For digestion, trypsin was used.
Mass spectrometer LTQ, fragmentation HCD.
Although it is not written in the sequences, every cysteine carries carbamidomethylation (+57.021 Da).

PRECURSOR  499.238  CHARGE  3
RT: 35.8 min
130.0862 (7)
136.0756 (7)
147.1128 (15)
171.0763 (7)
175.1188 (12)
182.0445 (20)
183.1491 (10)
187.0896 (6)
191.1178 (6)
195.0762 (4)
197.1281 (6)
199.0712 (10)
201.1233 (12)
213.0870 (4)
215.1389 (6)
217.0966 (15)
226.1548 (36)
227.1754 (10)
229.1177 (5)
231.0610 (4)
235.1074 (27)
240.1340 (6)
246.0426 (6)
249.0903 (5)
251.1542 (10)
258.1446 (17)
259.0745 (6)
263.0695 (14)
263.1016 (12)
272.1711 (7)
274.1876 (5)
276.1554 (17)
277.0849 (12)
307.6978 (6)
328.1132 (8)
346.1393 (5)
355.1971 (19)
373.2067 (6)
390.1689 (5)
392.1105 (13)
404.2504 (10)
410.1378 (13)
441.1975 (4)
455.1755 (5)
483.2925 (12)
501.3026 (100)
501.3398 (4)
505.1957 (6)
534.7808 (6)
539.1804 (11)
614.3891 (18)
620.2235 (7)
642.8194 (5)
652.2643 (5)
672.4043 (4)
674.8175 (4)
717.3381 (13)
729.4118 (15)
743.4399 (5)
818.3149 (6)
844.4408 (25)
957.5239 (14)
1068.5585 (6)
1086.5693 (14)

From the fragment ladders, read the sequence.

Charge 3+ and m/z 499.238 put the neutral mass of the precursor at 1494.692 Da.

y ions read from the C-terminal end; the starting point is water plus a proton (19.018):
y1 147.1128: +128.0950 = K
y2 276.1554: +129.0426 = E
y3 404.2504: +128.0950 = K
y4 501.3026: +97.0522 = P
y5 614.3891: +113.0865 = L/I
y6 729.4118: +115.0227 = D
y7 844.4408: +115.0290 = D
y8 957.5239: +113.0831 = L/I
y9 1086.5693: +129.0454 = E
Gap between the last y ion and the whole peptide (MH+): 409.13 = a gap that this step does not resolve

Starting from a proton (1.007), the b series reads from the N-terminus:
b2 263.1016: +262.0943 = maybe D + F, or M + M; order not shown
b3 410.1378: +147.0362 = M(+15.99)
b4 539.1804: +129.0426 = E
b5 652.2643: +113.0839 = L/I

That gives <262.0943>M(ox)ELDDLPKEK; these steps do not settle the rest. Any L could be I.

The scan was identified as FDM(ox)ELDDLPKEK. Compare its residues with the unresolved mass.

262.0943: FD, 262.095 by calculation
The whole peptide comes to 1494.691 Da, against 1494.692 measured.

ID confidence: 0.99
Matched peaks: 130.0862 y1-NH3+ | 147.1128 y1+ | 201.1233 int. LD-CO | 226.1548 int. PK | 229.1177 int. LD | 231.0610 int. DD | 235.1074 a2+ | 249.0903 int. M(ox)E-CO | 251.1542 y4++ | 258.1446 y2-H2O+ | 259.0745 int. M(ox)E-H2O | 263.0695 int. DM(ox) | 263.1016 b2+ | 276.1554 y2+ | 277.0849 int. M(ox)E | 307.6978 y5++ | 346.1393 b3-CH4SO+ | 355.1971 int. PKE | 390.1689 int. M(ox)EL | 392.1105 int. DM(ox)E | 404.2504 y3+ | 410.1378 b3+ | 441.1975 int. DDLP | 483.2925 y4-H2O+ | 501.3026 y4+ | 505.1957 int. DM(ox)EL | 534.7808 y9-H2O++ | 539.1804 b4+ | 614.3891 y5+ | 642.8194 y11-CH4SO++ | 652.2643 b5+ | 674.8175 y11++ | 729.4118 y6+ | 818.3149 b7-CH4SO+ | 844.4408 y7+ | 957.5239 y8+ | 1068.5585 y9-H2O+ | 1086.5693 y9+